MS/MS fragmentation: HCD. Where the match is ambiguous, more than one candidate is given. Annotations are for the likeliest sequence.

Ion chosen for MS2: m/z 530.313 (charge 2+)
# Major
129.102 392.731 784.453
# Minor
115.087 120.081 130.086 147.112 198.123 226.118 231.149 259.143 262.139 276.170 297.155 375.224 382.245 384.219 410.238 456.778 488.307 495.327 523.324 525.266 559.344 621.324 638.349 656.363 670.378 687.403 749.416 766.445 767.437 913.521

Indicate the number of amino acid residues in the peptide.
9 residues long.

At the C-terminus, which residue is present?
K (lysine).

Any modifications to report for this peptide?
Nope.

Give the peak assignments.
147.112: y1 +K | 262.139: y2 +D | 375.224: y3 +L | 488.307: y4 +L | 559.344: y5 +A | 687.403: y6 +Q | 784.453: y7 +P | 392.731: y7^2+ | 456.778: y8^2+ +K | 276.170: b2 +FK | 129.102: y1-H2O | 130.086: y1-NH3 | 670.378: y6-NH3 | 766.445: y7-H2O | 384.219: y7-NH3^2+ | 259.143: b2-NH3 | 198.123: internal PQ-CO | 226.118: internal PQ | 297.155: internal PQA | 410.238: internal PQAL | 523.324: internal PQALL | 638.349: internal PQALLD | 120.081: F immonium

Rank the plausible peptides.
FKPQALLDK
Chance of being right: 0.99
Next best: n/a

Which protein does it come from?
Fermitin family homolog 2 (FERMT2, Q96AC1), residues 237 to 245.